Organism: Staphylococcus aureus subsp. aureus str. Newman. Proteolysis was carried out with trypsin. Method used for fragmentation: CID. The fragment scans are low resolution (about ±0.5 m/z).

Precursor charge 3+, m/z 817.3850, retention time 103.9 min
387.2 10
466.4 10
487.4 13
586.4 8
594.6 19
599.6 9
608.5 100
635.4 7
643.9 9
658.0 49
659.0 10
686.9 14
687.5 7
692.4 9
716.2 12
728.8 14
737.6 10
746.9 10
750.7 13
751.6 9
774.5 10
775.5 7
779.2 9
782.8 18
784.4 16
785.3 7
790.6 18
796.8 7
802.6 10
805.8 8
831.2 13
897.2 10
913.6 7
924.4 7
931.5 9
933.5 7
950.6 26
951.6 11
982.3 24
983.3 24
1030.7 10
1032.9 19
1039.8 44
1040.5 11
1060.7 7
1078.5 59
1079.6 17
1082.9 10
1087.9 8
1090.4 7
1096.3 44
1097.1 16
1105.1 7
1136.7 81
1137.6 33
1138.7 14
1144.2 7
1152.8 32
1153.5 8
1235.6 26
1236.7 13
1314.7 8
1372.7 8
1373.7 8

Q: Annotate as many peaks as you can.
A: 387.2 b3+, 466.4 b8++, 487.4 y4+, 608.5 b10++, 658.0 b11++, 686.9 y11++, 790.6 y7+, 831.2 b13++, 913.6 b8-H2O+, 931.5 b8+, 933.5 y8-NH3+, 950.6 y8+, 951.6 y8+ isotope, 1030.7 b17-H2O++, 1032.9 y17++, 1039.8 b17++, 1060.7 b9-H2O+, 1078.5 b9+, 1079.6 b9+ isotope, 1090.4 y18++, 1096.3 b18++, 1136.7 y9+, 1137.6 y9+ isotope, 1152.8 b19++, 1235.6 y10+, 1236.7 y10+ isotope, 1314.7 b11+, 1372.7 y11+, 1373.7 y11+ isotope

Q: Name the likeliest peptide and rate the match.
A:
* RDDSLENTFHVWC[Carbamidomethyl]TSDNLLK [99%]

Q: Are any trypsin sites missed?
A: The peptide has 1, after R1.